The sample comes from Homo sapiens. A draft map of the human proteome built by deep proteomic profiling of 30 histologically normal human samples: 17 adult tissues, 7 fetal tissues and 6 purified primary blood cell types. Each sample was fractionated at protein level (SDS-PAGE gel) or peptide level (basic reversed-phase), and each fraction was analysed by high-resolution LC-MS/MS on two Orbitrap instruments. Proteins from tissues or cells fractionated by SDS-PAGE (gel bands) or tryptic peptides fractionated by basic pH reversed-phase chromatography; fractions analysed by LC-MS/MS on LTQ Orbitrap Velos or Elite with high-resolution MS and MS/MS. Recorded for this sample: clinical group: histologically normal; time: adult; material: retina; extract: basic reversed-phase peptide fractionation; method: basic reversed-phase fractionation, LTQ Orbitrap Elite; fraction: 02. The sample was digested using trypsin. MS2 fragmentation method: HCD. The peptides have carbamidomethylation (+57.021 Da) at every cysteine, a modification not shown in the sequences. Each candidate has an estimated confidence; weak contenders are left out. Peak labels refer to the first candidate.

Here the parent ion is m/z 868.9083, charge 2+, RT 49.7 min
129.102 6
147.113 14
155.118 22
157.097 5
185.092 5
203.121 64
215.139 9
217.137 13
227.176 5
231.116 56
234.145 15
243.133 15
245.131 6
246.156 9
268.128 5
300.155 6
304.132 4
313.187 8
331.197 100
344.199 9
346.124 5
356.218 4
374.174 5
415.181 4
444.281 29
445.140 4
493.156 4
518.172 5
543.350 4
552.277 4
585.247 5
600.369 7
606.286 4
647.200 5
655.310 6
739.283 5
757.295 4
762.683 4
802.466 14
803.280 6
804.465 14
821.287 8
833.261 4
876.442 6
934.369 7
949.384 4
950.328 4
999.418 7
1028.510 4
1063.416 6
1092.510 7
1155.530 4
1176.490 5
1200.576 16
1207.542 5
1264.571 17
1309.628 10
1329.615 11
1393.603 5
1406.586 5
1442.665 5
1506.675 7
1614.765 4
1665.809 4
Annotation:
147.11 → y(1)
234.15 → y(2)
331.20 → y(3)
444.28 → y(4)
543.35 → y(5)
600.37 → y(6)
876.44 → y(8)
1092.51 → y(10)
1207.54 → y(11)
1264.57 → y(12)
1393.60 → y(13)
231.12 → b(2)
344.20 → b(3)
129.10 → y(1)-H2O
313.19 → y(3)-H2O
1200.58 → y(12)-CH4SO
1329.62 → y(13)-CH4SO
203.12 → a(2)
157.10 → int GV
185.09 → int PS
215.14 → int LE-CO
217.14 → int ML-CO
243.13 → int LE
245.13 → int ML
300.16 → int LEG
304.13 → int M(+15.99)GV
346.12 → int SEE
374.17 → int MLE
415.18 → int LEGD
493.16 → int SEEM(+15.99)
Ranked matches:
  VMLEGDSEEM(+15.99)GVIPSK [almost certain, 99%]
Mods: oxidation on M10; Molecular formula: C72H121N17O28S2; Calculated mass: 1735.8008 Da; Precursor mass error: +0.7 ppm; Matched intensity: 68%; Source protein: Disks large homolog 2 (DLG2, Q15700); Residues: 584-599; Protein's organism: Homo sapiens; Residues the ladder does not order: V1-M2, S7-E8, E9-M10